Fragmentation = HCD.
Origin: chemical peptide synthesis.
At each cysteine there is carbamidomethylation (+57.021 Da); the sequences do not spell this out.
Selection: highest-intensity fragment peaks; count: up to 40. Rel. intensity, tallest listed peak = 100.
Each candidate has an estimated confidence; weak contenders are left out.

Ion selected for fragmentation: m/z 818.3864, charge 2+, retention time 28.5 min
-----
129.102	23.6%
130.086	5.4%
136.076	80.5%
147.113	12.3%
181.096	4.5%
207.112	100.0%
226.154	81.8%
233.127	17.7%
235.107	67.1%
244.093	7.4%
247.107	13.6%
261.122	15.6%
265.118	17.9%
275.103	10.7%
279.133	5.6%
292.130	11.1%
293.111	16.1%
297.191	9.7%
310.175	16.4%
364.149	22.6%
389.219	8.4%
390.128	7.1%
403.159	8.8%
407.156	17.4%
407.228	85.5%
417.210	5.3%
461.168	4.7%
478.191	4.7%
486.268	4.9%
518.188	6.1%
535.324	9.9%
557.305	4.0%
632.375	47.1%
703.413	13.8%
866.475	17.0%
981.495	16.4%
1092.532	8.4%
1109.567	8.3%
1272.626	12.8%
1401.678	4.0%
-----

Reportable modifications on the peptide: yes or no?
No reportable modification.

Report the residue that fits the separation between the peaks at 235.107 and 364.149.
Delta = 129.042; match: glutamate (E) (residue mass 129.043).

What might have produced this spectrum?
{"AYEYQDYAPKPYK": 0.99}

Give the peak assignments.
147.113 y1, 310.175 y2, 407.228 y3, 535.324 y4, 632.375 y5, 703.413 y6, 866.475 y7, 981.495 y8, 1109.567 y9, 1272.626 y10, 1401.678 y11, 235.107 b2, 364.149 b3, 129.102 y1-H2O, 130.086 y1-NH3, 389.219 y3-H2O, 1092.532 y9-NH3, 207.112 a2, 226.154 int PK, 233.127 int PY-CO, 244.093 int QD, 261.122 int PY, 265.118 int YE-CO, 275.103 int YE-H2O, 292.130 int YQ, 293.111 int YE, 297.191 int APK, 407.156 int YQD, 478.191 int QDYA, 486.268 int PKPY, 136.076 immonium Y

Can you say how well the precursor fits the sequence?
The theoretical value, m/z 818.3881, yields a relative error of -2.1 ppm.

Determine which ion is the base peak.
m/z 207.112 is identified as a2, representing the first 2 residues (AY), charge 1+, minus CO.

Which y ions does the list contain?
y1, y2, y3, y4, y5, y6, y7, y8, y9, y10 and y11.